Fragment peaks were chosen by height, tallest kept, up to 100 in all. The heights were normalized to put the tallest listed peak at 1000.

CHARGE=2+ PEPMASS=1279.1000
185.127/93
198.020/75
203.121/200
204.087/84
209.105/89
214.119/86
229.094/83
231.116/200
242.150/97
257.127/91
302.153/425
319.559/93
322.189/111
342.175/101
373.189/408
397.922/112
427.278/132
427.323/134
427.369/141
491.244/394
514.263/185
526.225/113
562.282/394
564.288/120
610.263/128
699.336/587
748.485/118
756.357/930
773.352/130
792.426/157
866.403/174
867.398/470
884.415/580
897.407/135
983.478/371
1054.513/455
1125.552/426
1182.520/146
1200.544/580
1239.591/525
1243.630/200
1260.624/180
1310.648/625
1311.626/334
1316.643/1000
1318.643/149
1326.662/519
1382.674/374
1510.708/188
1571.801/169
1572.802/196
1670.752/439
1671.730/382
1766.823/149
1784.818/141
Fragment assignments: 491.244 [y4], 562.282 [y5], 699.336 [y6], 756.357 [y7], 884.415 [y8], 983.478 [y9], 1054.513 [y10], 1125.552 [y11], 1239.591 [y12], 1310.648 [y13], 1510.708 [y15], 1670.752 [y16], 231.116 [b2], 302.153 [b3], 373.189 [b4], 773.352 [b8], 866.403 [y8-H2O], 867.398 [y8-NH3], 1766.823 [y17-NH3], 203.121 [a2], 242.150 [internal VAA], 342.175 [internal NNL]
Interpretation: MVAAATNNLC(cam)EAANAAVQGHASQEK selected as M+1 (80%); else MVAAATNNLC(cam)EAAN(deam)AAVQGHASQEK (10%)
From protein: Talin-1 (TLN1, Q9Y490)
Protein positions: 2399-2423

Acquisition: The sample is from Homo sapiens. Primary stromal cell lysates mixed with a heavy SILAC spike-in standard, digested, fractionated into about 6 fractions and analysed by LC-MS/MS on a Q Exactive Orbitrap. Proteins were proteolysed with trypsin. Method used for fragmentation: HCD.